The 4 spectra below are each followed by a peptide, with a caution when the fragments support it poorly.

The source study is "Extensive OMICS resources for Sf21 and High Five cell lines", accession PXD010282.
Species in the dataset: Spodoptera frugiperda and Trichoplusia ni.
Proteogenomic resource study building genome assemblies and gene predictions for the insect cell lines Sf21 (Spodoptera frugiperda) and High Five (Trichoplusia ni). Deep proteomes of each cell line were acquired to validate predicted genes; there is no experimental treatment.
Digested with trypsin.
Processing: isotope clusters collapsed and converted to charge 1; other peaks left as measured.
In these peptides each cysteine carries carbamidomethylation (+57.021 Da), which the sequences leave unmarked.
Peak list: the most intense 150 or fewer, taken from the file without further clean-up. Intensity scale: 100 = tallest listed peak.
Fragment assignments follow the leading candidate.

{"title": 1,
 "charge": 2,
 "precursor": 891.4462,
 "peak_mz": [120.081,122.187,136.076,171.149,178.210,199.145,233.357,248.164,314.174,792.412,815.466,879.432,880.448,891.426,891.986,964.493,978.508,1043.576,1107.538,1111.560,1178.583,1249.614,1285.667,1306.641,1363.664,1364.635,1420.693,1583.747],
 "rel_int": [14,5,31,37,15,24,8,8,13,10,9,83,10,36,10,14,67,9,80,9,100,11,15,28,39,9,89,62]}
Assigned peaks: y7 (792.41), y8 +S (879.43), y9 +V (978.51), y10 +E (1107.54), y11 +A (1178.58), y12 +A (1249.61), y13 +G (1306.64), y14 +G (1363.66), y15 +G (1420.69), y16 +Y (1583.75), b2 +VV (199.15), a2 (171.15), immonium Y (136.08)
Candidates:
1. VVYGGGAAEVSCSLSVAR: secure, 99%

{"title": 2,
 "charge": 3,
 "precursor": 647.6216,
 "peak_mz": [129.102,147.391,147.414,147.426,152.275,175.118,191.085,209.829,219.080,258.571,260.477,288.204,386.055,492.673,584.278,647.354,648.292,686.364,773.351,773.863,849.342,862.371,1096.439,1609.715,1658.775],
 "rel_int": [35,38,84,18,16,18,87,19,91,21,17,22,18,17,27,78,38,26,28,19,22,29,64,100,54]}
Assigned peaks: y1 +R (175.12), y2 +L (288.20), y9 (1096.44), y14 (1609.72), b2 +M(+15.99)A (219.08), y15-CH4SO (1658.78), a2 (191.09)
Candidates:
1. M(+15.99)ALGEAQKDDGM(+15.99)QDMLR: favoured, 75%
2. M(+15.99)ALGEAQKDDGMQDM(+15.99)LR: outside chance, 15%
The site of the modification is ambiguous.

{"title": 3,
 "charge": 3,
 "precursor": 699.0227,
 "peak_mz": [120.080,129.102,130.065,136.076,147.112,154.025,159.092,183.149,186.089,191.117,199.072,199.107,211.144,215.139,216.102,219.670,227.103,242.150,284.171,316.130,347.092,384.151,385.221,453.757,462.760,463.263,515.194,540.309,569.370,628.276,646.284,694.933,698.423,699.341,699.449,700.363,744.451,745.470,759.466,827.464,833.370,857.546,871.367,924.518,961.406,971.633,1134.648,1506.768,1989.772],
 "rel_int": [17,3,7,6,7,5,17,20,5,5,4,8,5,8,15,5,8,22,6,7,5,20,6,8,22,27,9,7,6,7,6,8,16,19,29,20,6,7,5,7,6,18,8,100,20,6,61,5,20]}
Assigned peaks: y1 +K (147.11), y2 +H (284.17), y3 +T (385.22), y7 (827.46), y8 +P (924.52), y8++ (462.76), y10 +PL (1134.65), b6 (646.28), b8 +WE (961.41), y1-H2O (129.10), y8-H2O++ (453.76), b4-H2O (384.15), b5-H2O (515.19), b6-H2O (628.28), PL-CO internal (183.15), EP-CO internal (199.11), PL internal (211.14), TL internal (215.14), EP internal (227.10), WE internal (316.13), immonium W (159.09)
Candidates:
1. EGSQMIWEPLPETLVTHK: probable, 90%

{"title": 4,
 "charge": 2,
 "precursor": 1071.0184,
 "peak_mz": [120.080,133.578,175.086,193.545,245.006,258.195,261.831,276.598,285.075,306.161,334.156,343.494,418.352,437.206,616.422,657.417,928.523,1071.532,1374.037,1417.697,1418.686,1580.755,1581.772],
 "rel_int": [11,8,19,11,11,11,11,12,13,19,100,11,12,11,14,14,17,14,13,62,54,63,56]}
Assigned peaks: y9 (928.52), y14 (1417.70), y15 +Y (1580.76), b2 +FW (334.16), a2 (306.16), immonium F (120.08)
Candidates:
1. FWVQYGDESTAAELAGIQR: probable, 90%